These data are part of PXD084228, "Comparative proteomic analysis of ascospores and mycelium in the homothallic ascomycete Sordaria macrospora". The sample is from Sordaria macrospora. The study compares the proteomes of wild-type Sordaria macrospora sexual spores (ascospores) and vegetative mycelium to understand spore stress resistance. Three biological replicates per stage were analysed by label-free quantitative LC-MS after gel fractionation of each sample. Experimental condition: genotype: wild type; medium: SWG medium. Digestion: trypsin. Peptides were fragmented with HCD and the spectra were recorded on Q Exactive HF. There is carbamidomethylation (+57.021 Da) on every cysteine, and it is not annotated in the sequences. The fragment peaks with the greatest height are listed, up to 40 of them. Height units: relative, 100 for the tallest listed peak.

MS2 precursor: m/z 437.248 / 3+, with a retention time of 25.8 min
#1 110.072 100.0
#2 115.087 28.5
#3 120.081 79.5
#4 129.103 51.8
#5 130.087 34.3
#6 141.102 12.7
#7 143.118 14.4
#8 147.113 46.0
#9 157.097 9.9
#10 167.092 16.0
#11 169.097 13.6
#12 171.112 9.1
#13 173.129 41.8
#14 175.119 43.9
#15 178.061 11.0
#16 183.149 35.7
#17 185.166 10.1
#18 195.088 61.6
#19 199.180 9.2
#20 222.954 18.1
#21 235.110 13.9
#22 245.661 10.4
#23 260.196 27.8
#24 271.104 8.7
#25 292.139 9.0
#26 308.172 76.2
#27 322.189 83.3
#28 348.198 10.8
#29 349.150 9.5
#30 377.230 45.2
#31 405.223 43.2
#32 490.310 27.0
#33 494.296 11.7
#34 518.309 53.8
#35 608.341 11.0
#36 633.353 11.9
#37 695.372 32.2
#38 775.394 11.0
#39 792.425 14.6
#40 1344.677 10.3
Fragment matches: 147.113 [y1] | 260.196 [y2] | 494.296 [y4] | 608.341 [y5] | 695.372 [y6] | 792.425 [y7] | 171.112 [b2] | 308.172 [b3] | 405.223 [b4] | 518.309 [b5] | 129.103 [y1-H2O] | 130.087 [y1-NH3] | 775.394 [y7-NH3] | 143.118 [a2] | 377.230 [a4] | 490.310 [a5] | 167.092 [int(GH-CO)] | 195.088 [int(GH)] | 235.110 [int(SF)] | 292.139 [int(GHP)] | 349.150 [int(NSF)] | 110.072 [imm H] | 120.081 [imm F]
Interpretation: LGHPLPSNSFIK
Certainty: high
Formula: C61H96N16O16 | Calculated monoisotopic mass: 1308.7190 Da | Explained intensity: 68% | Source protein: Phosphomannomutase (SMACR_00611, A0A8S8ZKK7) | Residues: 91-102 | Taxon: Sordaria macrospora